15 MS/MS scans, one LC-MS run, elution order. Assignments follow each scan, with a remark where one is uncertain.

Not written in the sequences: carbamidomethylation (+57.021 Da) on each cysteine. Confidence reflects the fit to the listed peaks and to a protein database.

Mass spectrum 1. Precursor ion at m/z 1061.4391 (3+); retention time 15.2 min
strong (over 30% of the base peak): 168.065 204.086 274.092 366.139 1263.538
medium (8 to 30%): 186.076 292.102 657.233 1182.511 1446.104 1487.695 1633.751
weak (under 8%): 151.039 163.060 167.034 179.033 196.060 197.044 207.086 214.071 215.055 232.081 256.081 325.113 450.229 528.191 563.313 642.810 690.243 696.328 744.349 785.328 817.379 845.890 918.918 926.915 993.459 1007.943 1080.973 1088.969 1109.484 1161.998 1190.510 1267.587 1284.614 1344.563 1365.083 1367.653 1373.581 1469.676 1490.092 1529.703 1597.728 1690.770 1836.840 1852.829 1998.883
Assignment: YKN[Glycan:HexNAc4Hex4Fuc1NeuAc1]NSDISSTR
ID confidence: 90%
Molecular formula: C125H204N22O73
Matched intensity: 70%
Cleavages seen: 3 of 10
Neutral mass: 3181.295 Da
Residues whose order the peaks leave open: Y1-K2, N3-D6, S8-R11
Fragment matches: oxonium HexNAc-2H2O 168.065, oxonium HexNAc-H2O 186.076, oxonium HexNAc 204.086, oxonium NeuAc-H2O 274.092, oxonium NeuAc 292.102, oxonium HexHexNAc 366.139, y4+ 450.229, oxonium Hex2HexNAc 528.191, y5+ 563.313, Y0++ 642.810, oxonium HexHexNAcNeuAc 657.233, Y1++ 744.349, b7-H2O+ 817.379, Y2++ 845.890, Y2+Fuc++ 918.918, Y3++ 926.915, y9+ 993.459, Y4++ 1007.943, Y5++ 1088.969, Y0+ 1284.614, Y1+ 1487.695, Y1+Fuc+ 1633.751, Y2+ 1690.770, Y2+Fuc+ 1836.840, Y3+ 1852.829

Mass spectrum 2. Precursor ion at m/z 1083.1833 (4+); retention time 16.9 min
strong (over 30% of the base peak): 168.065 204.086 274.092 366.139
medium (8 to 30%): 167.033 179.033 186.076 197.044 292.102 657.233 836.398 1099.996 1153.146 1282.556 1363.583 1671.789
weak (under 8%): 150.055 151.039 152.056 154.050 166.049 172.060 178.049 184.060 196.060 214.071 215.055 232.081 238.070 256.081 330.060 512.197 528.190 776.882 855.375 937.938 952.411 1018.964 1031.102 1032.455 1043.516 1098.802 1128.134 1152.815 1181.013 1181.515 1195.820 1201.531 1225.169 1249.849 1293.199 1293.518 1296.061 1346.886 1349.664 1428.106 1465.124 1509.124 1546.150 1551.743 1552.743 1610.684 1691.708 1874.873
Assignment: unidentified
Neutral mass: 4328.704 Da

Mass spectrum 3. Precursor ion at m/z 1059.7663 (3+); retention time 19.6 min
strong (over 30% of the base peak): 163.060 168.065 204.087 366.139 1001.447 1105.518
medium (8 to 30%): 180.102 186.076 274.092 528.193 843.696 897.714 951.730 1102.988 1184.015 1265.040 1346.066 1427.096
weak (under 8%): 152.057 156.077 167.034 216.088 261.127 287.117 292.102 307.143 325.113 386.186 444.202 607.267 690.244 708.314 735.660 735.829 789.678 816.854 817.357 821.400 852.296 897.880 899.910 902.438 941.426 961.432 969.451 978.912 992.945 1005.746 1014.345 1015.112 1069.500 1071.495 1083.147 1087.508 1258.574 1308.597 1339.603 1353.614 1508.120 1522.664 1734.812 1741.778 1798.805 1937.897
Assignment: LM[Oxidation]STEASQNITYHCK plus an N-glycan near 1378 Da; its composition is open
ID confidence: 90%
Neutral mass: 3176.277 Da
Fragment matches: oxonium HexNAc-2H2O 168.065, oxonium HexNAc-H2O 186.076, oxonium HexNAc 204.087, b2+ 261.127, y2+ 307.143, oxonium HexHexNAc 366.139, y3+ 444.202, oxonium Hex2HexNAc 528.193, y4+ 607.267, y5+ 708.314, Y2+++ 735.660, Y3+++ 789.678, y6+ 821.400, Y4+++ 843.696, Y5+++ 897.714, Y0++ 899.910, Y1++ 1001.447, Y2++ 1102.988, Y3++ 1184.015, Y4++ 1265.040, Y5++ 1346.066, Y0+ 1798.805

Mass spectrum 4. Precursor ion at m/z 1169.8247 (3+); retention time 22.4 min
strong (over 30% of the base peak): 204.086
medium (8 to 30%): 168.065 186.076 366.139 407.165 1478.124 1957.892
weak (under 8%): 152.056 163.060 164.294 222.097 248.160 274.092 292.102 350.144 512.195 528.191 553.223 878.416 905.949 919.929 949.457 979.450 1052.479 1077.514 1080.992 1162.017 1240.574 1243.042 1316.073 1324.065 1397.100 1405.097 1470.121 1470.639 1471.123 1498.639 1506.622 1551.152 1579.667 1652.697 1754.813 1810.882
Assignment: GNITEYQCHQYITK carrying about 1753 Da of N-glycan of unsettled composition
ID confidence: 90%
Neutral mass: 3506.452 Da
Fragment matches: oxonium HexNAc-2H2O 168.065, oxonium HexNAc-H2O 186.076, oxonium HexNAc 204.086, y2+ 248.160, oxonium HexHexNAc 366.139, oxonium HexHexNAcFuc 512.195, oxonium Hex2HexNAc 528.191, y7+ 949.457, Y1++ 979.450, Y1+Fuc++ 1052.479, y8+ 1077.514, Y2++ 1080.992, Y3++ 1162.017, y9+ 1240.574, Y4++ 1243.042, Y5++ 1324.065, Y0+ 1754.813, Y1+ 1957.892

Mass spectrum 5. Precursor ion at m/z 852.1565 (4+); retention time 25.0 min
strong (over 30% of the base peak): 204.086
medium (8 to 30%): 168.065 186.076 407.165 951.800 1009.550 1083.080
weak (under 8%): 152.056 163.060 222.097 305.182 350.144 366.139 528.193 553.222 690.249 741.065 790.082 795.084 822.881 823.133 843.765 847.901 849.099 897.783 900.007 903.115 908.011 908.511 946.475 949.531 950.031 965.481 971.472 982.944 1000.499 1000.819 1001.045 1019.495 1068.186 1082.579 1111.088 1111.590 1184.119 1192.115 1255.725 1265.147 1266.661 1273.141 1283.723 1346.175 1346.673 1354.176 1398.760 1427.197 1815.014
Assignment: no confident match
Neutral mass: 3404.597 Da

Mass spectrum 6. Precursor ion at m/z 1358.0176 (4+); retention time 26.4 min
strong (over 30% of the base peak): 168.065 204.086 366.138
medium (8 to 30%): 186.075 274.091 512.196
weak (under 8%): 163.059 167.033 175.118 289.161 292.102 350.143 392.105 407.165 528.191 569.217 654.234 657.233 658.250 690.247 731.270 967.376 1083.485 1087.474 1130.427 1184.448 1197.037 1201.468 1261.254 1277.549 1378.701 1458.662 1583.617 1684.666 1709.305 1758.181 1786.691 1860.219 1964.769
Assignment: no peptide assigned
Neutral mass: 5428.041 Da

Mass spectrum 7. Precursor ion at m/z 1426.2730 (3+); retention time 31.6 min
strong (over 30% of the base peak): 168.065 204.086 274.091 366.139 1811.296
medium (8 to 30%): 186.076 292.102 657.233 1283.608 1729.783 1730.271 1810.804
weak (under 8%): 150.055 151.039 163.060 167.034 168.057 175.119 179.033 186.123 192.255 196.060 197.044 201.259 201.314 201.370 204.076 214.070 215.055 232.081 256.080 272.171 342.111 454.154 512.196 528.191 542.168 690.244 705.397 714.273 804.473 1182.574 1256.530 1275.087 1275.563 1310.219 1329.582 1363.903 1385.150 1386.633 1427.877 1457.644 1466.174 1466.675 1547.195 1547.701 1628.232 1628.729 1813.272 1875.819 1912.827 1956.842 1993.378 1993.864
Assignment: LAGKPTHVNVSVVM[Oxidation]AEVDGTCY with an N-glycan of about 1914 Da, composition not settled
ID confidence: 90%
Neutral mass: 4275.797 Da
Fragment matches: oxonium HexNAc-2H2O 168.065, oxonium HexNAc-H2O 186.076, int(GK) 186.123, oxonium HexNAc 204.086, oxonium NeuAc-H2O 274.091, oxonium NeuAc 292.102, y2+ 342.111, oxonium HexHexNAc 366.139, oxonium Hex2HexNAc 528.191, oxonium HexHexNAcNeuAc 657.233, b7+ 705.397, y6+ 714.273, b8+ 804.473, Y1++ 1283.608, Y2++ 1385.150, Y3++ 1466.174, Y3++ iso1 1466.675, Y4++ 1547.195, Y4++ iso1 1547.701, Y5++ 1628.232, Y5++ iso1 1628.729, y18+ 1993.864

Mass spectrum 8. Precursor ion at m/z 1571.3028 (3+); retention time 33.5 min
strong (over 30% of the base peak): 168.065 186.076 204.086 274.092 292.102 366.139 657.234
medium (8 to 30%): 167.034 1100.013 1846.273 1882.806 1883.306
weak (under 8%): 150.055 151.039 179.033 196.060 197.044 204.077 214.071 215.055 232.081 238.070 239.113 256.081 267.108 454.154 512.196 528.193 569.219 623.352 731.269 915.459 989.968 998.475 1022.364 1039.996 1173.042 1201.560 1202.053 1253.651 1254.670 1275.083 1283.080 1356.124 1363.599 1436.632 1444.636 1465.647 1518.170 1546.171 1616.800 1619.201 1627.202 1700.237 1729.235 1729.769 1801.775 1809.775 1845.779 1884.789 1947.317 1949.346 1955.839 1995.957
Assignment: HEN[Glycan:HexNAc5Hex6Fuc1NeuAc2]TSSSPIQYEFSLTR
ID confidence: 90%
Molecular formula: C190H299N31O106
Matched intensity: 73%
Cleavages seen: 4 of 16
Neutral mass: 4710.887 Da
Residues whose order the peaks leave open: H1-E2, N3-S7, P8-Q10, Y11-E12, F13-R17
Fragment matches: oxonium HexNAc-2H2O 168.065, oxonium HexNAc-H2O 186.076, oxonium HexNAc 204.086, a2+ 239.113, b2+ 267.108, oxonium NeuAc-H2O 274.092, oxonium NeuAc 292.102, oxonium HexHexNAc 366.139, oxonium HexHexNAcFuc 512.196, oxonium Hex2HexNAc 528.193, y5+ 623.352, oxonium HexHexNAcNeuAc 657.234, y7+ 915.459, Y0++ 998.475, Y1++ 1100.013, Y1+Fuc++ 1173.042, Y2++ 1201.560, Y2++ iso1 1202.053, y10+ 1253.651, Y4++ 1363.599, Y5++ 1444.636, Y0+ 1995.957

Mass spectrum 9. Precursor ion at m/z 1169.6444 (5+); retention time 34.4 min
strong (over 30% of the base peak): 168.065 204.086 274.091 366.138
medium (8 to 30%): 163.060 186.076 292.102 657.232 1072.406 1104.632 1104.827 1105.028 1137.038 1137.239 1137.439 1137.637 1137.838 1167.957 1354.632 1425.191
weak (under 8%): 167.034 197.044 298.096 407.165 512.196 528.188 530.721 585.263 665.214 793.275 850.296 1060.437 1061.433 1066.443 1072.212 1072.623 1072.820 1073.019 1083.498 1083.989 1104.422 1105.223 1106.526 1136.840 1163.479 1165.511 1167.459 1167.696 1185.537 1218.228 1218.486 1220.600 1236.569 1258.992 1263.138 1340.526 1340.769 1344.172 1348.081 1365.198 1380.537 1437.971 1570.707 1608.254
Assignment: no reliable match
Neutral mass: 5843.186 Da

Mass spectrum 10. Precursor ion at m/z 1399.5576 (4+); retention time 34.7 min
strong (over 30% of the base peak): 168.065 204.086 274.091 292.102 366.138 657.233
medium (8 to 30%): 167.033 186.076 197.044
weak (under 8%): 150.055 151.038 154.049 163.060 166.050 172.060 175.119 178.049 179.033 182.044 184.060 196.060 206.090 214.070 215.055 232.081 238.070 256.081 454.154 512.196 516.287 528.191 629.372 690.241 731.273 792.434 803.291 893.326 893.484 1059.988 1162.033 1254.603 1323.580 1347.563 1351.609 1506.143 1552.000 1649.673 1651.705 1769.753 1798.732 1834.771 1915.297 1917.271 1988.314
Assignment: QDQCIYNTTYLNVQR carrying about 3679 Da of N-glycan of unsettled composition
ID confidence: 90%
Neutral mass: 5594.201 Da
Fragment matches: oxonium HexNAc-2H2O 168.065, y1+ 175.119, oxonium HexNAc-H2O 186.076, oxonium HexNAc 204.086, oxonium NeuAc-H2O 274.091, oxonium NeuAc 292.102, oxonium HexHexNAc 366.138, y4+ 516.287, oxonium Hex2HexNAc 528.191, y5+ 629.372, oxonium HexHexNAcNeuAc 657.233, y6+ 792.434, y7+ 893.484, Y1++ 1059.988, y10-NH3+ 1254.603, Y4++ 1323.580

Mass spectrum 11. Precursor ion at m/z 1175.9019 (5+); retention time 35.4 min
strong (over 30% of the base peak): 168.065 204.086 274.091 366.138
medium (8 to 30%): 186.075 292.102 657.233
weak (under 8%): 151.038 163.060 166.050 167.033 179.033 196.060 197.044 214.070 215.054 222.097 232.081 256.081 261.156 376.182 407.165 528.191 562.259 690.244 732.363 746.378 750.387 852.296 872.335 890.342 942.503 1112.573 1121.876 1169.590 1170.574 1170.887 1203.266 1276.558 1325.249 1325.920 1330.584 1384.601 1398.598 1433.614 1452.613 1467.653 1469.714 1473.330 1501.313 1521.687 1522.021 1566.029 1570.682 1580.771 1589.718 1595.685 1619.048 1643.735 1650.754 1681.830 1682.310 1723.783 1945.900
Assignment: unidentified
Neutral mass: 5874.473 Da

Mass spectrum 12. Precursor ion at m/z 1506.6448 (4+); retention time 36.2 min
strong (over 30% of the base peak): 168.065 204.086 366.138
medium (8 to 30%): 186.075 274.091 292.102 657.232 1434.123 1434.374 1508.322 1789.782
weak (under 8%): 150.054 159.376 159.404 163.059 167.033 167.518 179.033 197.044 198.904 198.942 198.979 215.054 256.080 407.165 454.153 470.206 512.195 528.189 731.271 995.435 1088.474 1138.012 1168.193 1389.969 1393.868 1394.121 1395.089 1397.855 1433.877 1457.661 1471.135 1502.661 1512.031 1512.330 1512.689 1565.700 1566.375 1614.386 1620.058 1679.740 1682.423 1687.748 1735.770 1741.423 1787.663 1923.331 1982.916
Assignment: no confident match
Neutral mass: 6022.550 Da

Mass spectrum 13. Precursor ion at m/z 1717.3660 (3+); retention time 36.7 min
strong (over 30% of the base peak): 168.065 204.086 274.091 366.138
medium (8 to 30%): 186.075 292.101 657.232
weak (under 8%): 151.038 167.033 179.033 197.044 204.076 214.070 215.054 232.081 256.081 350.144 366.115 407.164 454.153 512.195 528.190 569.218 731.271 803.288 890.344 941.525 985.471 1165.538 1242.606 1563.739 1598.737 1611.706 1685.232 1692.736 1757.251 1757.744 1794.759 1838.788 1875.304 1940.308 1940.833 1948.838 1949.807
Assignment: no reliable match
Neutral mass: 5149.076 Da

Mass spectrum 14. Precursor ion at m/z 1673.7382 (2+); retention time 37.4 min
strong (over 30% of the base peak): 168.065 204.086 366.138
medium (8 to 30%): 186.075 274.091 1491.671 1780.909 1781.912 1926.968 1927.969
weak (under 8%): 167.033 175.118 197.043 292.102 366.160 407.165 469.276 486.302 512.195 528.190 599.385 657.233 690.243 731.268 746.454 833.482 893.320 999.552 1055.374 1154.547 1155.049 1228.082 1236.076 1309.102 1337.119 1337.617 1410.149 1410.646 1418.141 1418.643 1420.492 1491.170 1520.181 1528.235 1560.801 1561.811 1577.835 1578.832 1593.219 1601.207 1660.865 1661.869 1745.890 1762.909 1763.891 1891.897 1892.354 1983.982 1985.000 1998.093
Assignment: MIENGSLSFLPTLR plus an N-glycan near 1769 Da; its composition is open
ID confidence: 90%
Neutral mass: 3345.462 Da
Fragment matches: oxonium HexNAc-2H2O 168.065, y1+ 175.118, oxonium HexNAc-H2O 186.075, oxonium HexNAc 204.086, oxonium HexHexNAc 366.138, y4-NH3+ 469.276, y4+ 486.302, oxonium HexHexNAcFuc 512.195, oxonium Hex2HexNAc 528.190, y5+ 599.385, y6+ 746.454, y7+ 833.482, Y4++ 1154.547, Y4++ iso1 1155.049, Y0+ 1577.835, Y0+ iso1 1578.832, Y1+ 1780.909, Y1+ iso1 1781.912, Y1+Fuc+ 1926.968, Y1+Fuc+ iso1 1927.969, Y2+ 1983.982, Y2+ iso1 1985.000

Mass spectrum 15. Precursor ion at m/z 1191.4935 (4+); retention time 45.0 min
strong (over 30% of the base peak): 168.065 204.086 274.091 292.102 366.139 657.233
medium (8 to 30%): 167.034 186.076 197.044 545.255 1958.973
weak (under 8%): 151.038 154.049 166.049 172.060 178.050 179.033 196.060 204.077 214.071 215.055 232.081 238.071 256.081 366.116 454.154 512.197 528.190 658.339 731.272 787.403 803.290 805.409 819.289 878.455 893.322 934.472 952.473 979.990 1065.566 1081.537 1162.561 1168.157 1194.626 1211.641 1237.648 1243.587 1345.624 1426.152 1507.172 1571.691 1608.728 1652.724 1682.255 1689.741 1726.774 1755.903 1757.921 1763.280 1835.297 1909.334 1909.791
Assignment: YLGN[Glycan:HexNAc5Hex6Fuc1NeuAc3]ATAIFFLPDEGK
ID confidence: 90%
Molecular formula: C198H308N26O107
Matched intensity: 82%
Cleavages seen: 6 of 15
Neutral mass: 4761.945 Da
Residues whose order the peaks leave open: Y1-A5, T6-A7, P12-K16
Fragment matches: oxonium HexNAc-2H2O 168.065, oxonium HexNAc-H2O 186.076, oxonium HexNAc 204.086, oxonium NeuAc-H2O 274.091, oxonium NeuAc 292.102, oxonium HexHexNAc 366.139, oxonium HexHexNAcFuc 512.197, oxonium Hex2HexNAc 528.190, y5+ 545.255, oxonium HexHexNAcNeuAc 657.233, y6+ 658.339, b8-NH3+ 787.403, y7+ 805.409, Y0++ 878.455, b9-NH3+ 934.472, y8+ 952.473, Y1++ 979.990, y9+ 1065.566, b10-NH3+ 1081.537, Y3++ 1162.561, b11-NH3+ 1194.626, b11+ 1211.641, y11+ 1237.648, Y4++ 1243.587, Y0+ 1755.903, Y1+ 1958.973

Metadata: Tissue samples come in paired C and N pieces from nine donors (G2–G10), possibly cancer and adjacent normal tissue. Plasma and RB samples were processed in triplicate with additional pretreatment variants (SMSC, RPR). The proteins had been digested by trypsin. Fragmentation method: HCD.